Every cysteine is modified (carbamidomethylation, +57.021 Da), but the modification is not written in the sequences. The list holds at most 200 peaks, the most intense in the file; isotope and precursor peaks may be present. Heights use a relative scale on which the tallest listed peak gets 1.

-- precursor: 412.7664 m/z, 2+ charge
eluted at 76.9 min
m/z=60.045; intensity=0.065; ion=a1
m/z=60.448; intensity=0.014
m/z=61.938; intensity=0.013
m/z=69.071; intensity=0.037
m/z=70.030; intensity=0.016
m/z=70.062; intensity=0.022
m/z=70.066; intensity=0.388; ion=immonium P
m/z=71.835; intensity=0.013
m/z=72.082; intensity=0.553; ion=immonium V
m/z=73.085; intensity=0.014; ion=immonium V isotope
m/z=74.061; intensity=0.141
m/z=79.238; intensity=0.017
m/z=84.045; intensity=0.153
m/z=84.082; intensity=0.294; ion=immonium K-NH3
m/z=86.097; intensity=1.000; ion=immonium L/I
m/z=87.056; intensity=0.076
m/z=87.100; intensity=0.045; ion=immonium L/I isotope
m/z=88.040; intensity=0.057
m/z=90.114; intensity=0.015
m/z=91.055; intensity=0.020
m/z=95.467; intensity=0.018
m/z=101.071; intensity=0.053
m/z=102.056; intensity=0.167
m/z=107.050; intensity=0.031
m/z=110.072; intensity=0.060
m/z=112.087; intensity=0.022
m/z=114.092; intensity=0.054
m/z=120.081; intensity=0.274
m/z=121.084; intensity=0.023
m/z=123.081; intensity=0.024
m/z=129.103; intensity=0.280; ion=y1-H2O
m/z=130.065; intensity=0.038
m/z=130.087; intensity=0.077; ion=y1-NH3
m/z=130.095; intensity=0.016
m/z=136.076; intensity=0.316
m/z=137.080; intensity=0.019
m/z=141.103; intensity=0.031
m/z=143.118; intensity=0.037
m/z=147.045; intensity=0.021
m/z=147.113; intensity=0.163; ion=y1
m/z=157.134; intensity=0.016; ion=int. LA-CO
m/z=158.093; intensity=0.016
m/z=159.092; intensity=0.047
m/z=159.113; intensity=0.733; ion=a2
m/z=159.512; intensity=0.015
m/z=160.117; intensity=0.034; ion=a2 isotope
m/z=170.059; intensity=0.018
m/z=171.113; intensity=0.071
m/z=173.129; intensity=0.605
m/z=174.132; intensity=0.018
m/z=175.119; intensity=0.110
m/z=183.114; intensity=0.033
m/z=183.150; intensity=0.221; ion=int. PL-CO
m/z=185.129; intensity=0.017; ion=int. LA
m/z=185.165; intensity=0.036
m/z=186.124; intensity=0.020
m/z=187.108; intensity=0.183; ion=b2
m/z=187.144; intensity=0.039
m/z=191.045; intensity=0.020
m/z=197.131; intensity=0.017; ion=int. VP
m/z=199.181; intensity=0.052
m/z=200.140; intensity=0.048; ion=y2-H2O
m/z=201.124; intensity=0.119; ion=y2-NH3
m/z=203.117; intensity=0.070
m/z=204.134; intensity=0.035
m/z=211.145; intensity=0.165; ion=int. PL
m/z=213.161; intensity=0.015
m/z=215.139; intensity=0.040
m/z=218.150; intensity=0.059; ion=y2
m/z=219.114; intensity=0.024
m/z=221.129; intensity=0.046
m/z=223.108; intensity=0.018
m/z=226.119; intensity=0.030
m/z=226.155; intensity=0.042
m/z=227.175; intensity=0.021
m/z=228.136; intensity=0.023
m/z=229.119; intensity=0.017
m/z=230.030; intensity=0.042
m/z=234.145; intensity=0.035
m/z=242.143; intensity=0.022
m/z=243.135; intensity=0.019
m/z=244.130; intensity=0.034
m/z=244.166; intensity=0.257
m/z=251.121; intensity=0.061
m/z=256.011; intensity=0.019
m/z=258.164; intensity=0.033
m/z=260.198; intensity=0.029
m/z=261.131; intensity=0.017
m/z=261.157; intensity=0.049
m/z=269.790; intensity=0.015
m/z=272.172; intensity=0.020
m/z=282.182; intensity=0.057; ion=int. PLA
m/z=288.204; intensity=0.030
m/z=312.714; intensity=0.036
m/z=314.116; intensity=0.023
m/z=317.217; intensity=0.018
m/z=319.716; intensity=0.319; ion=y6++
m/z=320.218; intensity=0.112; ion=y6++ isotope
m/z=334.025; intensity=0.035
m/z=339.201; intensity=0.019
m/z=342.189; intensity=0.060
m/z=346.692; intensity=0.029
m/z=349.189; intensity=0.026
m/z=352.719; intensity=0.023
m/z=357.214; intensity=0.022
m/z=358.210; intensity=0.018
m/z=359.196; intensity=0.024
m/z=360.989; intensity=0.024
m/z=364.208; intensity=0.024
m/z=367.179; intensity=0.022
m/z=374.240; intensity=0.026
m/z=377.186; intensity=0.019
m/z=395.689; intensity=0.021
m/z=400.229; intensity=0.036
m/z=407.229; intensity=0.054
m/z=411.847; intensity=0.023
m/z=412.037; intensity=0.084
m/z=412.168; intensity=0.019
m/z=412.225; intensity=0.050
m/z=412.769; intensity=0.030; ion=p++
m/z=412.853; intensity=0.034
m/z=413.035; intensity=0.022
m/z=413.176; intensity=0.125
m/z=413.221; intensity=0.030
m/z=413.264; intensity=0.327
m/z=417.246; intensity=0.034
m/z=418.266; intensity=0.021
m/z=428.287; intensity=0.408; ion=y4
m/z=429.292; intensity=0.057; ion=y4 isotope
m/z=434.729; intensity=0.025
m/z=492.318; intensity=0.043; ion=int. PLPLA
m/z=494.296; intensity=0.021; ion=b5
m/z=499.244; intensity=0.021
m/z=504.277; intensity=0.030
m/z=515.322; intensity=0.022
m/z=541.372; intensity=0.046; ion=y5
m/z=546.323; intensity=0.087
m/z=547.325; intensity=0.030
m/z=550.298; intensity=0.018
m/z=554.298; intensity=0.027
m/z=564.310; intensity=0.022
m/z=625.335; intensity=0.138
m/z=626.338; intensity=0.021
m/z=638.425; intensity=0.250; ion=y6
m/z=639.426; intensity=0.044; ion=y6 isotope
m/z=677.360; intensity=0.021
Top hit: SVPLPLAK
ID confidence: very high, 99%
Modifications: none | Chemical formula: C39H69N9O10 | Theoretical neutral mass: 823.5167 Da | Intensity explained: 51% | Backbone bonds with an ion: 6 of 7 | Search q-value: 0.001 | Taxon: Saccharomyces cerevisiae | Precursor neutral mass: 823.518 Da | Order taken from the database: S1-V2

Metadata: The sample analysed here came from Saccharomyces cerevisiae. The sample: treatment: anti-FLAG pull-down (bait Xrn1-FLAG); extract: SDS-PAGE in-gel tryptic digest. Enzyme used for proteolysis: trypsin. Spectra were acquired by HCD fragmentation; the instrument was Q Exactive.